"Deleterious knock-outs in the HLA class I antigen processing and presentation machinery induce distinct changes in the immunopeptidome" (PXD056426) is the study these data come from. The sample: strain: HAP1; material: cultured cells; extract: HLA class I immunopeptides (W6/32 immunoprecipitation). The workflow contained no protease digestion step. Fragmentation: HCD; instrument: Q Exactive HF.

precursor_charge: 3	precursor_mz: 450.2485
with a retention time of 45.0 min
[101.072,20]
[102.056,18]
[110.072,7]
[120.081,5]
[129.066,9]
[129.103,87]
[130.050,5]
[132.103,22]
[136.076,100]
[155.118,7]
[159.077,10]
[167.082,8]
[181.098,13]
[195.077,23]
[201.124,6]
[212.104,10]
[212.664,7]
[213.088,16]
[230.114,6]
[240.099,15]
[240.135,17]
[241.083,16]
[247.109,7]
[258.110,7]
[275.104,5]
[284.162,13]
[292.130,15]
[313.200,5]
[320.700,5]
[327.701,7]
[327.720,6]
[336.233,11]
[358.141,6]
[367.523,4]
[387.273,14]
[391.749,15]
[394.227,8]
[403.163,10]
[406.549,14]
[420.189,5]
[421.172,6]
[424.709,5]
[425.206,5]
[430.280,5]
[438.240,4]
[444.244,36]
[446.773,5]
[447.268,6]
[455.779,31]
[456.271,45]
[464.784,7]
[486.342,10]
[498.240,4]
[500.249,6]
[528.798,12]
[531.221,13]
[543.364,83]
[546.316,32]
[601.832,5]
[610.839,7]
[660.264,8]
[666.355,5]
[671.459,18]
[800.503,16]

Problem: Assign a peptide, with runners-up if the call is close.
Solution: QEYQEKGVRVL
Certainty: firm

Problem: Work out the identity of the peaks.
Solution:
136.076 imm. Y
543.364 y_5
456.271 y_8-NH3^2
444.244 precursor-H2O^3
546.316 y_9^2
455.779 y_8-H2O^2
132.103 y_1
101.072 a_1
102.056 imm. E
671.459 y_6
800.503 y_7
241.083 b_2-NH3
240.099 b_2-H2O
391.749 y_7-H2O^2
292.130 internal YQ
387.273 y_3
531.221 b_4-H2O
336.233 y_6^2
403.163 b_3-H2O
486.342 y_4
660.264 b_5-H2O
464.784 y_8^2
610.839 y_10^2
258.110 b_2
327.720 y_6-NH3^2
230.114 a_2
421.172 b_3
601.832 y_10-H2O^2
313.200 internal GVR

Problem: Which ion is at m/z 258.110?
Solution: For m/z 258.110, the assignment is b_2: the first 2 residues (QE), charge 1+.

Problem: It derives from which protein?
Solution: Actin-related protein 2 (ACTR2, P61160), residues 376 to 386.

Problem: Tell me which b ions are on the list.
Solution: b2 and b3.